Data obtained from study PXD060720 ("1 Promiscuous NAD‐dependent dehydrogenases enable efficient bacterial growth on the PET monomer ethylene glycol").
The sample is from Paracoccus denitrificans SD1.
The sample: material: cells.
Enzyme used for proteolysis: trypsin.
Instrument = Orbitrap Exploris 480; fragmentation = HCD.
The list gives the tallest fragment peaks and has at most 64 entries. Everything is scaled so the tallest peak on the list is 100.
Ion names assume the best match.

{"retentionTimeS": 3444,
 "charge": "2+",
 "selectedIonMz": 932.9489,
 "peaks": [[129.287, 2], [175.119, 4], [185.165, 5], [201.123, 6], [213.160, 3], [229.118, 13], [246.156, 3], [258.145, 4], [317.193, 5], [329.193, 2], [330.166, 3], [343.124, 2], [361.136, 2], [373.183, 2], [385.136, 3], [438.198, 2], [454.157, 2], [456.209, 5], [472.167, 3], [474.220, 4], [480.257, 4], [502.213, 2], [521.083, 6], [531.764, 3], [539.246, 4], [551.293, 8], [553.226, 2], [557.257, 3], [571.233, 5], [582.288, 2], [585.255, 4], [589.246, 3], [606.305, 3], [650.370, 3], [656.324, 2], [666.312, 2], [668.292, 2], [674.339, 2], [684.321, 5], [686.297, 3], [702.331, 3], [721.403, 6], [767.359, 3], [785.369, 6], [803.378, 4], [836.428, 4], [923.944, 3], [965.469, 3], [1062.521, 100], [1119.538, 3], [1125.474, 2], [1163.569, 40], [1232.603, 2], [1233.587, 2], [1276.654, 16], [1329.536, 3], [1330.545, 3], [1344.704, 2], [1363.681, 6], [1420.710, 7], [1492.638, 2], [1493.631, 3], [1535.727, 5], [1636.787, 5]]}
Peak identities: y1 +R (175.119), y2 +A (246.156), y3 +A (317.193), y4 +Y (480.257), y5 +A (551.293), y7 +AV (721.403), y8 +D (836.428), y9 +E (965.469), y10 +P (1062.521), y10++ (531.764), y11 +T (1163.569), y11++ (582.288), y12 +L (1276.654), y13 +S (1363.681), y14 +G (1420.710), y15 +D (1535.727), y16 +T (1636.787), b2 +VE (229.118), b3 +T (330.166), b5 +DG (502.213), b6 +S (589.246), b7 +L (702.331), b8 +T (803.378), b6-H2O (571.233), b7-H2O (684.321), b8-H2O (785.369), a2 (201.123), a5 (474.220), a7 (674.339), prec-H2O++ (923.944), int GSL (258.145), int TDGS (361.136)
Proposed sequence: VETDGSLTPEDAVAYAAR (prob. 99%)
PTMs: none
Molecular formula: C79H125N21O31
Monoisotopic mass: 1863.8850 Da
Matched intensity: 76%
From protein: DNA-directed RNA polymerase subunit alpha (rpoA, A1B052)
Position in protein: 204-221
Protein's organism: Paracoccus denitrificans
Order not fixed by the main ion series: V1-E2, A12-V13